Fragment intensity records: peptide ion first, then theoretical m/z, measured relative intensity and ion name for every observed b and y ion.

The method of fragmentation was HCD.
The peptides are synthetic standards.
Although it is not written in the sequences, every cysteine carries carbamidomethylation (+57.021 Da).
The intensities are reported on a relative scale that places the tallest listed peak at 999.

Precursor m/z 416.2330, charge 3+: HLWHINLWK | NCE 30
147.1128	390	y1
251.1503	340	b2
287.6479	310	b4++
333.1921	360	y2
344.1899	120	b5++
401.2114	999	b6++
405.7347	160	y6++
437.2296	200	b3
446.2762	120	y3
457.7534	170	b7++
498.7743	90	y7++
555.3163	50	y8++
560.3191	350	y4
574.2885	420	b4
673.4032	230	y5
687.3726	70	b5
801.4155	140	b6
810.4621	100	y6
914.4995	70	b7

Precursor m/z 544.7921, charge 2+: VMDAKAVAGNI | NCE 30
132.1019	519	y1
231.1162	410	b2
246.1448	200	y2
303.1663	120	y3
346.1431	210	b3
417.1802	140	b4
479.2448	160	b10++
495.2579	110	y10++
616.3123	310	b6
672.4039	100	y7
715.3807	350	b7
743.4410	140	y8
786.4178	210	b8
843.4393	260	b9
858.4680	999	y9
957.4822	250	b10
989.5084	280	y10

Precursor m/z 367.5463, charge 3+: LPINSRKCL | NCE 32
132.1019	40	y1
211.1441	110	b2
292.1326	40	y2
332.1840	10	y5++
389.2054	220	y6++
420.2275	40	y3
445.7475	190	y7++
485.2686	10	b8++
494.2738	180	y8++
576.3286	30	y4
663.3607	180	y5
777.4036	999	y6
890.4877	350	y7